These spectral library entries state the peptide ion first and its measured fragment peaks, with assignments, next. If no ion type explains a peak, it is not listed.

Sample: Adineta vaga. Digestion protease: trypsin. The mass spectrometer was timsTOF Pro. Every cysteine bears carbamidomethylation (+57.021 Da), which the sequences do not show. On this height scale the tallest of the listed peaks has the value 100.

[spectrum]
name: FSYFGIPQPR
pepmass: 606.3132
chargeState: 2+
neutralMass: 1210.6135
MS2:
207.1131; 14% <a2>
255.1468; 10% <y2-NH3>
272.1749; 7% <y2>
368.1596; 5% <internal YFG>
380.1589; 21% <b3-H2O>
398.1713; 7% <b3>
480.2572; 4% <y4-NH3>
497.2818; 77% <y4>
610.3733; 8% <y5>
667.3914; 100% <y6>
814.4617; 47% <y7>
977.5192; 28% <y8>
1064.5477; 8% <y9>
Confidence in the match: almost certain, 99%